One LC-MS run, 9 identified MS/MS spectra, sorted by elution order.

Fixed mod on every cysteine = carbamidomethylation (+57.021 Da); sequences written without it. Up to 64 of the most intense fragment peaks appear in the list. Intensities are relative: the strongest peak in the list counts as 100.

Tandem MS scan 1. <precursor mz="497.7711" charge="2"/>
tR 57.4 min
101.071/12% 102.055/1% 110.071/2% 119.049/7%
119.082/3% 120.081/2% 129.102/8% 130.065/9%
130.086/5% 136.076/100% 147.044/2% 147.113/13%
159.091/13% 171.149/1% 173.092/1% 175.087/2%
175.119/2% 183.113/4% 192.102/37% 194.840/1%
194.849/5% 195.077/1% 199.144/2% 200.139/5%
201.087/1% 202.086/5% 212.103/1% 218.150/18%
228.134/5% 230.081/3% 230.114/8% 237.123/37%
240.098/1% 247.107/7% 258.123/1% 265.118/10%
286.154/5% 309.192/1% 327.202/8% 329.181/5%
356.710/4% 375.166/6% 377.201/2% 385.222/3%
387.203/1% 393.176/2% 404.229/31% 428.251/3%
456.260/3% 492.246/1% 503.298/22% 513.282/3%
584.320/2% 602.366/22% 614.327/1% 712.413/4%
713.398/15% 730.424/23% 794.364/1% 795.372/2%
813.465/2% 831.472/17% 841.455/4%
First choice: YTQVVWAK [0.99]
Intensity explained: 79%
From protein: Peptidase inhibitor 16 (PI16, Q6UXB8)
What each peak is: 101.071 is imm Q; 129.102 is y1-H2O; 130.086 is y1-NH3; 136.076 is imm Y; 147.113 is y1; 159.091 is imm W; 171.149 is int VV-CO; 199.144 is int VV; 200.139 is y2-H2O; 212.103 is int TQ-H2O; 218.150 is y2; 228.134 is int QV; 230.114 is int TQ; 237.123 is a2; 247.107 is b2-H2O; 258.123 is int WA; 265.118 is b2; 286.154 is int VW; 327.202 is int QVV; 329.181 is int TQV; 375.166 is b3-H2O; 385.222 is int VVW; 387.203 is y3-NH3; 393.176 is b3; 404.229 is y3; 428.251 is int TQVV; 456.260 is int VVWA; 492.246 is b4; 503.298 is y4; 513.282 is int QVVW; 602.366 is y5; 713.398 is y6-NH3; 730.424 is y6; 813.465 is y7-H2O; 831.472 is y7

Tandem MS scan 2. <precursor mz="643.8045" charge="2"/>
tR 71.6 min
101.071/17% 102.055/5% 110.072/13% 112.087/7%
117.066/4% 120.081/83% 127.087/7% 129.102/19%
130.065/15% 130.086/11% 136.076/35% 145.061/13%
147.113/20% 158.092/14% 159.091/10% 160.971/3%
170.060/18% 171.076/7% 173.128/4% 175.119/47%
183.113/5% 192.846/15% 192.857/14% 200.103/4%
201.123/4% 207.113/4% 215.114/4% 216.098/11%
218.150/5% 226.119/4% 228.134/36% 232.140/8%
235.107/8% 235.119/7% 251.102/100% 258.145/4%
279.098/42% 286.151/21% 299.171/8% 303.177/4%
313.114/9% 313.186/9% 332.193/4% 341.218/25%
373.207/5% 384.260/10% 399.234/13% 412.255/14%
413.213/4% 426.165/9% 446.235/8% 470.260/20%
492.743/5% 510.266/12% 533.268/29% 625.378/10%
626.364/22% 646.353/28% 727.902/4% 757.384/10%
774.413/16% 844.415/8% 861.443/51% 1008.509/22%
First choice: DYFSQLSNNAK [0.99]
Intensity explained: 54%
From protein: Apolipoprotein A-IV (APOA4, P06727)
What each peak is: 101.071 is imm Q; 120.081 is imm F; 129.102 is y1-H2O; 130.086 is y1-NH3; 136.076 is imm Y; 147.113 is y1; 201.123 is y2-NH3; 207.113 is int FS-CO; 216.098 is int SQ; 218.150 is y2; 235.107 is int FS; 251.102 is a2; 279.098 is b2; 332.193 is y3; 426.165 is b3; 446.235 is y4; 533.268 is y5; 646.353 is y6; 757.384 is y7-NH3; 774.413 is y7; 844.415 is y8-NH3; 861.443 is y8; 1008.509 is y9

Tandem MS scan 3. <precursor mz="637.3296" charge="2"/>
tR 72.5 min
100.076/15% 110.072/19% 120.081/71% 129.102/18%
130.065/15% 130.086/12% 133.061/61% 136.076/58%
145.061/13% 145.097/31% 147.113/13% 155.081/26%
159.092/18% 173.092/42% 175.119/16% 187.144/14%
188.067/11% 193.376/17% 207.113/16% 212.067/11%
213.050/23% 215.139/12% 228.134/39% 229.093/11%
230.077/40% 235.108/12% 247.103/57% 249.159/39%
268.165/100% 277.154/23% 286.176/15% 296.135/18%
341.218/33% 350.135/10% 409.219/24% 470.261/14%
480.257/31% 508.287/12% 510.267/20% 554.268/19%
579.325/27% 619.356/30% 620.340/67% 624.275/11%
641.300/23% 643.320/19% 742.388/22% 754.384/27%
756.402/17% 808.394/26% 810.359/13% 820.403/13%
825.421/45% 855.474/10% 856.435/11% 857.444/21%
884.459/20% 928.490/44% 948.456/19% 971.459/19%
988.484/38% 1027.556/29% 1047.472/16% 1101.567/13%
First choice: ATLYALSHAVNN [0.99]
Intensity explained: 57%
From protein: Apolipoprotein B-100 (APOB, P04114)
What each peak is: 110.072 is imm H; 133.061 is y1; 136.076 is imm Y; 145.097 is a2; 155.081 is b2-H2O; 173.092 is b2; 187.144 is int TL-CO; 207.113 is int YA-CO; 215.139 is int TL; 229.093 is y2-H2O; 230.077 is y2-NH3; 235.108 is int YA; 247.103 is y2; 249.159 is int LY-CO; 268.165 is b3-H2O; 277.154 is int LY; 286.176 is b3; 296.135 is int SHA; 409.219 is int ALSH; 554.268 is y5; 624.275 is y6-NH3; 641.300 is y6; 754.384 is y7; 808.394 is y8-NH3; 825.421 is y8; 857.444 is b8; 928.490 is b9; 971.459 is y9-NH3; 988.484 is y9; 1027.556 is b10; 1101.567 is y10

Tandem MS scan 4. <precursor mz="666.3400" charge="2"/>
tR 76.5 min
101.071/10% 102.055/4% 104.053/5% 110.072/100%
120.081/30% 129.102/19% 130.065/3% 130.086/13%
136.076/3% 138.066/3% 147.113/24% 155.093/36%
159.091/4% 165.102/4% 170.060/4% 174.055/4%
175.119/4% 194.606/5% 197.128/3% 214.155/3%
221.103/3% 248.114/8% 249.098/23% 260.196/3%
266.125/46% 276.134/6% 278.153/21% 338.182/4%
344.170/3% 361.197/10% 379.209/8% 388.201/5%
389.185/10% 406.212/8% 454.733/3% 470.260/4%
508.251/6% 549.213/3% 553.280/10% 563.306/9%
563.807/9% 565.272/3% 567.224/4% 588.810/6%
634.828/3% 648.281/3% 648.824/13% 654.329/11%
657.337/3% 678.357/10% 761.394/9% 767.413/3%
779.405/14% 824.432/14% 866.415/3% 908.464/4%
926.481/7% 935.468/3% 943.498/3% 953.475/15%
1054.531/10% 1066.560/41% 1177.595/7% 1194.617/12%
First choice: HQLEGLTFQMK [0.99]
Intensity explained: 78%
From protein: Apolipoprotein A-IV (APOA4, P06727)
What each peak is: 101.071 is imm Q; 102.055 is imm E; 104.053 is imm M; 110.072 is imm H; 120.081 is imm F; 129.102 is y1-H2O; 130.086 is y1-NH3; 147.113 is y1; 248.114 is b2-H2O; 249.098 is b2-NH3; 266.125 is b2; 276.134 is int FQ; 278.153 is y2; 361.197 is b3-H2O; 379.209 is b3; 388.201 is y3-H2O; 389.185 is y3-NH3; 406.212 is y3; 454.733 is b8-H2O^2; 508.251 is b4; 553.280 is y4; 565.272 is b5; 588.810 is y10-H2O^2; 654.329 is y5; 657.337 is p-H2O^2; 678.357 is b6; 761.394 is b7-H2O; 767.413 is y6; 779.405 is b7; 824.432 is y7; 908.464 is b8-H2O; 935.468 is y8-H2O; 953.475 is y8; 1054.531 is b9; 1066.560 is y9; 1177.595 is y10-NH3; 1194.617 is y10

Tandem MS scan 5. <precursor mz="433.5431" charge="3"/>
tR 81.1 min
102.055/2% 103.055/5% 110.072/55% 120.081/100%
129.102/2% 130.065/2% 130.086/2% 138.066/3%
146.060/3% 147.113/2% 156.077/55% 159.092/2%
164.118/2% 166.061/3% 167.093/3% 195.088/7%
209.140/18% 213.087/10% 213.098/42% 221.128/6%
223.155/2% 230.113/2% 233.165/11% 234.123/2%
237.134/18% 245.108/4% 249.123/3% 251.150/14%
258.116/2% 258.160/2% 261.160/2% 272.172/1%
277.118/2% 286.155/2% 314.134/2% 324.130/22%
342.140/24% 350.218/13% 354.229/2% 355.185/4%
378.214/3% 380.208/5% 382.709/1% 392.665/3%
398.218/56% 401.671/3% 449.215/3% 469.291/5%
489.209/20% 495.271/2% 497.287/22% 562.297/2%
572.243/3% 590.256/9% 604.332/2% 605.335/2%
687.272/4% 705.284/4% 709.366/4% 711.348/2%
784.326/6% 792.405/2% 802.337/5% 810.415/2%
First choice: FLHVPDTFEGH [0.99]
Intensity explained: 92%
From protein: Inter-alpha-trypsin inhibitor heavy chain H2 (ITIH2, P19823)
What each peak is: 102.055 is imm E; 110.072 is imm H; 120.081 is imm F; 138.066 is y1-H2O; 156.077 is y1; 195.088 is y2-H2O; 209.140 is int HV-CO; 213.087 is int PD; 213.098 is y2; 221.128 is int TF-CO; 223.155 is int LH-CO; 233.165 is a2; 237.134 is int HV; 245.108 is y4^2; 249.123 is int TF; 251.150 is int LH; 261.160 is b2; 277.118 is int FE; 314.134 is int PDT; 324.130 is y3-H2O; 342.140 is y3; 350.218 is int LHV; 355.185 is b6^2; 380.208 is b3-H2O; 392.665 is y7-H2O^2; 398.218 is b3; 401.671 is y7^2; 449.215 is int HVPD; 469.291 is a4; 489.209 is y4; 497.287 is b4; 572.243 is y5-H2O; 590.256 is y5; 687.272 is y6-H2O; 705.284 is y6; 709.366 is b6; 784.326 is y7-H2O; 792.405 is b7-H2O; 802.337 is y7; 810.415 is b7

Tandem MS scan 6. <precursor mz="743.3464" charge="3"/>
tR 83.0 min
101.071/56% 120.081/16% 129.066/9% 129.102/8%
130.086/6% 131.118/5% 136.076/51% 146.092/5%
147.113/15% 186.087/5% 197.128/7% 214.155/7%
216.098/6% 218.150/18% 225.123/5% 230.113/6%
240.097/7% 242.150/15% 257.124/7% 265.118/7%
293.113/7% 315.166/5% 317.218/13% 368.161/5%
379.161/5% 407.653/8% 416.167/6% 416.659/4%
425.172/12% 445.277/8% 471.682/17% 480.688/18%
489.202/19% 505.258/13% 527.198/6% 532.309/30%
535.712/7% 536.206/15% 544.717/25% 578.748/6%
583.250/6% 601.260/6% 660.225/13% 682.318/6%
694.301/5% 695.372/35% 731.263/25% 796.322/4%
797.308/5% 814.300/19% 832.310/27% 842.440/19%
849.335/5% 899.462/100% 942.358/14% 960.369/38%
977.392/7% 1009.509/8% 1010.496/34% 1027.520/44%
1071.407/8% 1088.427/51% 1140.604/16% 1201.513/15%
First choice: YEDHDATQQLQGFYSQVAK [0.99]
Intensity explained: 87%
From protein: Inter-alpha-trypsin inhibitor heavy chain H1 (ITIH1, P19827)
What each peak is: 101.071 is imm Q; 120.081 is imm F; 129.102 is y1-H2O; 130.086 is y1-NH3; 136.076 is imm Y; 147.113 is y1; 186.087 is int QG; 214.155 is int QL-CO; 216.098 is int SQ; 218.150 is y2; 230.113 is int TQ; 242.150 is int QL; 257.124 is int QQ; 265.118 is a2; 293.113 is b2; 315.166 is int SQV; 317.218 is y3; 368.161 is int GFY; 379.161 is int YSQ; 407.653 is b7-H2O^2; 416.659 is b7^2; 445.277 is y4; 471.682 is b8-H2O^2; 480.688 is b8^2; 505.258 is y9-H2O^2; 532.309 is y5; 535.712 is b9-H2O^2; 536.206 is b9-NH3^2; 544.717 is b9^2; 601.260 is b10^2; 660.225 is b5; 695.372 is y6; 731.263 is b6; 814.300 is b7-H2O; 832.310 is b7; 842.440 is y7; 899.462 is y8; 942.358 is b8-H2O; 960.369 is b8; 1009.509 is y9-H2O; 1010.496 is y9-NH3; 1027.520 is y9; 1071.407 is b9-NH3; 1088.427 is b9; 1140.604 is y10; 1201.513 is b10

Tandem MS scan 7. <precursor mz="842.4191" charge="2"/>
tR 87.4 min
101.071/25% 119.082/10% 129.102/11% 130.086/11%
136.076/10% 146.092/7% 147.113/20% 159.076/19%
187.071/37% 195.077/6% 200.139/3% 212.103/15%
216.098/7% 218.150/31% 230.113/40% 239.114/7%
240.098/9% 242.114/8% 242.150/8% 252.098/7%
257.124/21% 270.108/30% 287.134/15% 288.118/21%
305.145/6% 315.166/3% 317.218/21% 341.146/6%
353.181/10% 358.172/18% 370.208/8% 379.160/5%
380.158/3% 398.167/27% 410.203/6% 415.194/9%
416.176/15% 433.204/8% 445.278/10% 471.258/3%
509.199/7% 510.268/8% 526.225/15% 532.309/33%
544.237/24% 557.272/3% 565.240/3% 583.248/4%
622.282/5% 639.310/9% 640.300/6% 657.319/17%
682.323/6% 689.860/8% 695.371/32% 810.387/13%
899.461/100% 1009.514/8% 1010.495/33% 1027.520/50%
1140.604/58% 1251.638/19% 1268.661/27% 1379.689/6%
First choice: DATQQLQGFYSQVAK [0.99]
Intensity explained: 84%
From protein: Inter-alpha-trypsin inhibitor heavy chain H1 (ITIH1, P19827)
What each peak is: 101.071 is imm Q; 129.102 is y1-H2O; 130.086 is y1-NH3; 136.076 is imm Y; 147.113 is y1; 159.076 is a2; 187.071 is b2; 200.139 is y2-H2O; 212.103 is int TQ-H2O; 216.098 is int SQ; 218.150 is y2; 230.113 is int TQ; 242.150 is int QL; 257.124 is int QQ; 270.108 is b3-H2O; 288.118 is b3; 315.166 is int SQV; 317.218 is y3; 358.172 is int TQQ; 370.208 is int QQL; 379.160 is int YSQ; 398.167 is b4-H2O; 416.176 is b4; 445.278 is y4; 471.258 is int TQQL; 526.225 is b5-H2O; 532.309 is y5; 544.237 is b5; 639.310 is b6-H2O; 640.300 is b6-NH3; 657.319 is b6; 689.860 is y12-H2O^2; 695.371 is y6; 899.461 is y8; 1009.514 is y9-H2O; 1010.495 is y9-NH3; 1027.520 is y9; 1140.604 is y10; 1251.638 is y11-NH3; 1268.661 is y11; 1379.689 is y12-NH3

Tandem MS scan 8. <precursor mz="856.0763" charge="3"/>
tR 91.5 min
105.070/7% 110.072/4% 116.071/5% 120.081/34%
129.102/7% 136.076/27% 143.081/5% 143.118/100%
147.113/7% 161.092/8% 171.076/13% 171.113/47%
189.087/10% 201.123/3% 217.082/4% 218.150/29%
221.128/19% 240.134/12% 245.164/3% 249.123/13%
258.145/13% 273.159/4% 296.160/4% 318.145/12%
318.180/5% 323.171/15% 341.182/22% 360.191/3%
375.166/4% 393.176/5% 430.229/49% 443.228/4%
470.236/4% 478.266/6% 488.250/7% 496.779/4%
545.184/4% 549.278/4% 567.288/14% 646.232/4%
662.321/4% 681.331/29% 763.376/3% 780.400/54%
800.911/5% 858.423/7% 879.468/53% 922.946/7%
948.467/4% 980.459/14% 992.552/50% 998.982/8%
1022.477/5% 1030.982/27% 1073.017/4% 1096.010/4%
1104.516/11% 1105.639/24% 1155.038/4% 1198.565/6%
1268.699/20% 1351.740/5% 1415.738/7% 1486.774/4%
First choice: GISTFTDEDNAM(+15.99)YLLVVNHPDAK [0.99]
Intensity explained: 88%
From protein: Serum paraoxonase/arylesterase 1 (PON1, P27169)
What each peak is: 110.072 is imm H; 120.081 is imm F; 129.102 is y1-H2O; 136.076 is imm Y; 143.118 is a2; 147.113 is y1; 161.092 is int ST-CO; 171.076 is int ST-H2O; 171.113 is b2; 189.087 is int ST; 201.123 is y2-NH3; 217.082 is int TD; 218.150 is y2; 221.128 is int TF-CO; 240.134 is b3-H2O; 249.123 is int TF; 258.145 is b3; 341.182 is b4-H2O; 430.229 is y4; 488.250 is b5-H2O; 496.779 is y9^2; 549.278 is y5-H2O; 567.288 is y5; 681.331 is y6; 763.376 is y7-NH3; 780.400 is y7; 800.911 is y14^2; 858.423 is y15^2; 879.468 is y8; 922.946 is y16^2; 980.459 is y17^2; 992.552 is y9; 998.982 is y18-CH4SO^2; 1022.477 is y18-NH3^2; 1030.982 is y18^2; 1096.010 is y19-NH3^2; 1104.516 is y19^2; 1105.639 is y10; 1155.038 is y20^2; 1198.565 is y21^2; 1268.699 is y11; 1351.740 is y12-CH4SO; 1415.738 is y12; 1486.774 is y13

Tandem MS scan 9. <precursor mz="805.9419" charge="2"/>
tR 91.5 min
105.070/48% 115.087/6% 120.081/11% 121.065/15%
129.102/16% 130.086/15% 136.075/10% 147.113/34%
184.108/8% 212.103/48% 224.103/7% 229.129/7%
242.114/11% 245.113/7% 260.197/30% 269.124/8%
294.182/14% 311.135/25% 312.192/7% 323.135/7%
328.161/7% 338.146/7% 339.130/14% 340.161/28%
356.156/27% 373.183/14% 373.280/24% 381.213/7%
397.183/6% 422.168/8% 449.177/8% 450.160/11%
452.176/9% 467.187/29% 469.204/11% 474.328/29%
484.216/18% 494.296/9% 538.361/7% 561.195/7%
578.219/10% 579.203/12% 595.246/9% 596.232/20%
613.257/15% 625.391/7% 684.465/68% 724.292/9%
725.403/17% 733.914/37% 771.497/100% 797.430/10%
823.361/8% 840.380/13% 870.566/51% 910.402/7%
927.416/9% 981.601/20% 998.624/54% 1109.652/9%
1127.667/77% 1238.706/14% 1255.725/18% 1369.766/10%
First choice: SGPNQEQVSPLTLLK [0.99]
Intensity explained: 80%
From protein: Alpha-2-antiplasmin (SERPINF2, P08697)
What each peak is: 129.102 is y1-H2O; 130.086 is y1-NH3; 147.113 is y1; 184.108 is int PN-CO; 212.103 is int PN; 224.103 is b3-H2O; 242.114 is b3; 260.197 is y2; 269.124 is int GPN; 294.182 is int PLT-H2O; 312.192 is int PLT; 328.161 is a4; 338.146 is b4-H2O; 339.130 is b4-NH3; 340.161 is int PNQ; 356.156 is b4; 373.280 is y3; 397.183 is int GPNQ; 467.187 is b5-NH3; 469.204 is int PNQE; 474.328 is y4; 484.216 is b5; 538.361 is int PLTLL; 595.246 is b6-H2O; 596.232 is b6-NH3; 613.257 is b6; 684.465 is y6; 724.292 is b7-NH3; 725.403 is y13-NH3^2; 733.914 is y13^2; 771.497 is y7; 797.430 is p-NH3^2; 823.361 is b8-NH3; 840.380 is b8; 870.566 is y8; 927.416 is b9; 981.601 is y9-NH3; 998.624 is y9; 1109.652 is y10-H2O; 1127.667 is y10; 1238.706 is y11-NH3; 1255.725 is y11; 1369.766 is y12

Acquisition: Sample from Homo sapiens. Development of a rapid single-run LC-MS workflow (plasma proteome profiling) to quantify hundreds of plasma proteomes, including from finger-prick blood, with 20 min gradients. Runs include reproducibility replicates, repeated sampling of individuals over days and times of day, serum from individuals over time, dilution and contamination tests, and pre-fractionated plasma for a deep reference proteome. Plasma or serum proteins digested (trypsin) in an automatable workflow; some samples depleted and fractionated by basic reversed-phase; single-run 20 min gradient LC-MS/MS on Q Exactive instruments with label-free quantification. Sample conditions: extract: depleted plasma, basic reversed-phase peptide fraction; fraction: 2. MS2 fragmentation method: HCD.